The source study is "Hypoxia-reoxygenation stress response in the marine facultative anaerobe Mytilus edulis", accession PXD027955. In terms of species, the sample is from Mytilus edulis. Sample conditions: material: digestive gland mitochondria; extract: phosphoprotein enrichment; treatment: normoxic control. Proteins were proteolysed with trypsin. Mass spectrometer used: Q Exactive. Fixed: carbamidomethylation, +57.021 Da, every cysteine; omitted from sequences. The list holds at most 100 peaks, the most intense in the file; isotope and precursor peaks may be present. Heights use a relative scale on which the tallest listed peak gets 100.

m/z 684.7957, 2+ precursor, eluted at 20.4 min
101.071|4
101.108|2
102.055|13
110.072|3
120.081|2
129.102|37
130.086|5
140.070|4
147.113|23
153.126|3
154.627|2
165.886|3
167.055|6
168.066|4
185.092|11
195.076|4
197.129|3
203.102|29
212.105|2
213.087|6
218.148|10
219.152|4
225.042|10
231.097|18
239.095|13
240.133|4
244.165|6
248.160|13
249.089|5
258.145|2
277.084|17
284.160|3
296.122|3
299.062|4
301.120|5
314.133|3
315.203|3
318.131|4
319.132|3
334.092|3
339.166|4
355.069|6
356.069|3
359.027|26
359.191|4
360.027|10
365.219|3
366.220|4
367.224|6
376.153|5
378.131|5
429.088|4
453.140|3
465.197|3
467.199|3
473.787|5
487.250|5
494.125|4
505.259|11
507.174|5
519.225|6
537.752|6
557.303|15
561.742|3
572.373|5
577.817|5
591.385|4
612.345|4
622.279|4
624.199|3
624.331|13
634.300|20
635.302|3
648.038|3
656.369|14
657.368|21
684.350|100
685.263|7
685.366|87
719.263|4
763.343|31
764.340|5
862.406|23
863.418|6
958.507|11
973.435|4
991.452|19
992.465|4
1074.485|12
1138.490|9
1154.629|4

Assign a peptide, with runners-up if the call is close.
TEM[Oxidation]EVEEEQTK
How sure: 0.99

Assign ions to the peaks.
101.07: imm(Q)
101.11: imm(K)
102.06: imm(E)
129.10: y1-H2O+
130.09: y1-NH3+
147.11: y1+
203.10: a2+
213.09: b2-H2O+
231.10: b2+
248.16: y2+
314.13: b3-CH4SO+
359.19: y3-NH3+
376.15: internal M[Oxidation]EV
378.13: b3+
487.25: y4-H2O+
505.26: y4+
507.17: b4+
634.30: y5+
635.30: y5+ isotope
763.34: y6+
764.34: y6+ isotope
862.41: y7+
973.44: y8-H2O+
991.45: y8+
1074.49: y9-CH4SO+
1138.49: y9+

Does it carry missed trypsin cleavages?
It has none.

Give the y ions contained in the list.
y1, y2, y4, y5, y6, y7, y8 and y9.

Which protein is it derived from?
Small ribosomal subunit protein mS25 (MEDL_35000, A0A8S3SXW2), residues 109 to 119.

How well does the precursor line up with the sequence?
Using the theoretical m/z of 684.7954, one obtains an error of +0.4 ppm.